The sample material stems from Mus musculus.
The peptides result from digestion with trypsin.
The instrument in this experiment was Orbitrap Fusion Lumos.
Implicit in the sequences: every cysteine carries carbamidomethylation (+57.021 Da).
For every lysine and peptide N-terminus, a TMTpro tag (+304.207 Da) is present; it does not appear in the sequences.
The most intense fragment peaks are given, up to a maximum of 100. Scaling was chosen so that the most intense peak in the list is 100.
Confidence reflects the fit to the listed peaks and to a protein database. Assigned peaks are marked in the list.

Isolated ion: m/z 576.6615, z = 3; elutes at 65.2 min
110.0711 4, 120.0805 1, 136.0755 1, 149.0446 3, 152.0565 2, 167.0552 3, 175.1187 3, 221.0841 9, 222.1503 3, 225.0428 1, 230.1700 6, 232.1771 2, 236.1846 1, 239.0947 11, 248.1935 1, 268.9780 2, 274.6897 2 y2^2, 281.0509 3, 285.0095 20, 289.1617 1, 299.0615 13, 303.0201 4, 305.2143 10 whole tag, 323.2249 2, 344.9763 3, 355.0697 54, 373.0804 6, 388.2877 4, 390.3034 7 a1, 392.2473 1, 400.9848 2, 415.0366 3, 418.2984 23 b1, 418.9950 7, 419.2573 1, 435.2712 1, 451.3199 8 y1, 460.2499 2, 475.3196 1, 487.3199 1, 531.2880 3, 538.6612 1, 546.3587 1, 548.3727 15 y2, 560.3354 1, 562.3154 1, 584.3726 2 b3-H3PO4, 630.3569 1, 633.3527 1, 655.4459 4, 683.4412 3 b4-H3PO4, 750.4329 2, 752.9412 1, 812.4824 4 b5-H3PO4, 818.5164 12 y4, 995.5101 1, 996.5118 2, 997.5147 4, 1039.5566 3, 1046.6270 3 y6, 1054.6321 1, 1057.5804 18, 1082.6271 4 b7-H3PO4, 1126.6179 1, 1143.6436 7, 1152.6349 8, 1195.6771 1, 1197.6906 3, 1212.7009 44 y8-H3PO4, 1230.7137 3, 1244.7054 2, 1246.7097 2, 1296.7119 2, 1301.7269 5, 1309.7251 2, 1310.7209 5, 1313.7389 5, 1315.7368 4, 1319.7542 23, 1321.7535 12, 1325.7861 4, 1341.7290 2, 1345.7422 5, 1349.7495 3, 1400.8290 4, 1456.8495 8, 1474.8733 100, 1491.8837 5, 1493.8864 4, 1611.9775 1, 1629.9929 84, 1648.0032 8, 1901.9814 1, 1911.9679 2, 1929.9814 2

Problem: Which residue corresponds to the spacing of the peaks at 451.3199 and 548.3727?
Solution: The gap equals 97.0528 and corresponds to proline (P), which has a residue mass of 97.0528.

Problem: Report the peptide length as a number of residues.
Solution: A total of 9 residues.

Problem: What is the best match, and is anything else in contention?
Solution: LPS(ph)VENRPK, confident